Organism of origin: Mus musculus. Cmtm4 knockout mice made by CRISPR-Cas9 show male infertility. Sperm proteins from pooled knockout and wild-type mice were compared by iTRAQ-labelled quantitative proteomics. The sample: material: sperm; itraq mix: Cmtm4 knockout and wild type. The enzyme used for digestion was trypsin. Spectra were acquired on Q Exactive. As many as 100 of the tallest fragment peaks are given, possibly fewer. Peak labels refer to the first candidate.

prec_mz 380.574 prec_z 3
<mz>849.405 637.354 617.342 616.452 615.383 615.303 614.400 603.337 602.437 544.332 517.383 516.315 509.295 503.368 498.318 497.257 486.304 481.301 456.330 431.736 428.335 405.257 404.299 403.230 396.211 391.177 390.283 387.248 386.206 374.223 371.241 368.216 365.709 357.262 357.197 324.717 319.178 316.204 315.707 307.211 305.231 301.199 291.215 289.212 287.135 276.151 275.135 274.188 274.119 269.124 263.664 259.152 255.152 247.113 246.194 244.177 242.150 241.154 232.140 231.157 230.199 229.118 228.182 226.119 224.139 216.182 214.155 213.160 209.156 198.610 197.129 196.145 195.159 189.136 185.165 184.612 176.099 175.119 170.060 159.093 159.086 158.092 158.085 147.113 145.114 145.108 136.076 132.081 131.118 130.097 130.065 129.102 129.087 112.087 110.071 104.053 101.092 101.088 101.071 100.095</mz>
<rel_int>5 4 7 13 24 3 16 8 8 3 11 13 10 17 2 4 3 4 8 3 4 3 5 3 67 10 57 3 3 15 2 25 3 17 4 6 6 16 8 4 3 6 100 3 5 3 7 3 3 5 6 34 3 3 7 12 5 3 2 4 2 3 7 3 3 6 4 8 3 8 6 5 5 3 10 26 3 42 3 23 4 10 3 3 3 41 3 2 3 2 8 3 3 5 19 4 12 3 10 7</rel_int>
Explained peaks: 291.22 -> y1 | 390.28 -> y2 | 503.37 -> y3 | 259.15 -> b1 | 396.21 -> b2 | 198.61 -> b2++ | 509.30 -> b3 | 255.15 -> b3++ | 637.35 -> b4 | 319.18 -> b4++ | 274.19 -> y1-NH3 | 614.40 -> y4-NH3 | 231.16 -> a1 | 368.22 -> a2 | 481.30 -> a3 | 101.07 -> imm(Q) | 110.07 -> imm(H) | 145.11 -> whole tag
Call: (itraq4)-NHIQLVK(itraq4)
P(correct): 99%
Mods: an iTRAQ 4-plex tag on the N-terminus and an iTRAQ 4-plex tag on K7
Theoretical neutral mass: 1138.7066 Da
Matched intensity: 44%
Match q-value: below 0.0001
Protein match: Diablo IAP-binding mitochondrial protein (Diablo, Q9JIQ3)
Protein's organism: Mus musculus